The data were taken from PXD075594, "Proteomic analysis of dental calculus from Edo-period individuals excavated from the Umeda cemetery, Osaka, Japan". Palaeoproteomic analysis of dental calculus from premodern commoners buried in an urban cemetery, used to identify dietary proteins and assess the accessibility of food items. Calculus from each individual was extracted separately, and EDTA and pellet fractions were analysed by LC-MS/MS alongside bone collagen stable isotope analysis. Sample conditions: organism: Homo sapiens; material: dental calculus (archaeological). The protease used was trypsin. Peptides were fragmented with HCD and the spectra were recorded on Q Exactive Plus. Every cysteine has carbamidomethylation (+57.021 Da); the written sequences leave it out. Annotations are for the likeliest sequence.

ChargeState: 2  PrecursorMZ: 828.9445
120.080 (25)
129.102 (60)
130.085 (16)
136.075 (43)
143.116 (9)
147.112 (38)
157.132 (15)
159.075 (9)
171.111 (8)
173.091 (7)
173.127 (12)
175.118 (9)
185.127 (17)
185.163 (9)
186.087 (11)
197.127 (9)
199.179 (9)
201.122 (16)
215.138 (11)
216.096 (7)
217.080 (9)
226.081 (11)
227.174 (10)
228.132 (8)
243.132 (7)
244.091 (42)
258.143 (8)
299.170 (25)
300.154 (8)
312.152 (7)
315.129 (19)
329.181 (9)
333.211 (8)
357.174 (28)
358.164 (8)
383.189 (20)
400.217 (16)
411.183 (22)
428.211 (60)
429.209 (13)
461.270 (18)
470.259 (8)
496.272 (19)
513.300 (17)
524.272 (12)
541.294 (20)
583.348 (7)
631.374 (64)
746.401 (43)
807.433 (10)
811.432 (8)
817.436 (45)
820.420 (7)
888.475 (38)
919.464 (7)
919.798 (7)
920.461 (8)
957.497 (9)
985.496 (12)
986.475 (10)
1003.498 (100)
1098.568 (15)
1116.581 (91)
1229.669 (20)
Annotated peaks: 147.112: y1 +K | 333.211: y3 +SV | 461.270: y5 +GA | 631.374: y7 +GL | 746.401: y8 +N[Deamidated] | 817.436: y9 +A | 888.475: y10 +A | 1003.498: y11 +D | 1116.581: y12 +L | 1229.669: y13 +L | 185.127: b2 +LA | 299.170: b3 +N | 428.211: b4 +E | 541.294: b5 +L | 129.102: y1-H2O | 130.085: y1-NH3 | 400.217: y9-H2O++ | 985.496: y11-H2O | 986.475: y11-NH3 | 1098.568: y12-H2O | 411.183: b4-NH3 | 524.272: b5-NH3 | 157.132: a2 | 513.300: a5 | 820.420: p-NH3++ | 143.116: internal-GL-CO | 159.075: internal-AS | 171.111: internal-GL | 186.087: internal-AN | 199.179: internal-LL-CO | 215.138: internal-EL-CO | 216.096: internal-GAS | 226.081: internal-NE-H2O | 227.174: internal-LL | 228.132: internal-GLG | 243.132: internal-EL | 244.091: internal-NE | 258.143: internal-ASV | 300.154: internal-LDA | 315.129: internal-ANE | 329.181: internal-LGAS | 357.174: internal-NEL | 470.259: internal-NELL
Ranking:
* LANELLDAAN[Deamidated]GLGASVK [tentative]
* LANEILDAAN[Deamidated]GLGASVK [tentative]
I/L variants: identical fragment masses.